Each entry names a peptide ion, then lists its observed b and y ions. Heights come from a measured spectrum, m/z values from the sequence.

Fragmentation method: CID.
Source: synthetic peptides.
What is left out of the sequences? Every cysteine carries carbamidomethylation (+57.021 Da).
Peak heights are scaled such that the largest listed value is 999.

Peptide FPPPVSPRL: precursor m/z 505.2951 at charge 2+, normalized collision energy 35
245.128   190 <b2+> / 334.708   60 <y6++> / 342.181   30 <b3+> / 383.235   999 <y7++> / 431.761   380 <y8++> /
439.234   20 <b4+> / 472.288   20 <y4+> / 571.356   20 <y5+> / 668.409   110 <y6+> / 765.462   789 <y7+>

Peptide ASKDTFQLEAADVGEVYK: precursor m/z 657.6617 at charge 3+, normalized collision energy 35
269.647   20 <y4++> / 287.171   50 <b3+> / 310.176   280 <y2+> / 325.661   10 <b6++> / 389.690   40 <b7++> /
402.198   30 <b4+> / 409.245   180 <y3+> / 446.232   170 <b8++> / 476.243   60 <y9++> / 503.246   60 <b5+> /
510.753   350 <b9++> / 538.287   330 <y4+> / 540.764   80 <y10++> / 546.272   609 <b10++> / 581.791   579 <b11++> /
595.309   999 <y5+> / 597.306   140 <y11++> / 639.304   699 <b12++> / 650.314   180 <b6+> / 688.838   659 <b13++> /
694.377   220 <y6+> / 717.349   320 <b14++> / 734.870   30 <y13++> / 778.373   140 <b7+> / 781.870   140 <b15++> /
785.393   30 <y14++> / 809.404   679 <y7+> / 831.404   440 <b16++> / 842.907   10 <y15++> / 880.441   579 <y8+> /
891.457   120 <b8+> / 906.954   10 <y16++> / 912.936   400 <b17++> / 950.470   30 <y17++> / 951.478   340 <y9+> /
1020.500   70 <b9+> / 1080.521   100 <y10+> / 1091.537   50 <b10+> / 1162.574   40 <b11+> / 1193.605   50 <y11+>

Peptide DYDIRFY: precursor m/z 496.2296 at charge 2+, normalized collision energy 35
182.081   120 <y1+> / 279.098   310 <b2+> / 329.150   140 <y2+> / 394.124   250 <b3+> / 405.693   50 <b6++> /
438.716   30 <y6++> / 485.251   260 <y3+> / 507.209   40 <b4+> / 598.335   230 <y4+> / 663.310   140 <b5+> /
713.362   999 <y5+> / 810.378   170 <b6+>

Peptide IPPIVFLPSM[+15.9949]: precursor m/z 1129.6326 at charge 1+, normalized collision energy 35
350.138   30 <y3+> / 463.222   30 <y4+> / 520.349   30 <b5+> / 610.291   20 <y5+> / 667.418   330 <b6+> /
709.359   10 <y6+> / 780.502   999 <b7+> / 877.555   20 <b8+> / 919.496   40 <y8+> / 964.587   40 <b9+> /
1016.549   40 <y9+>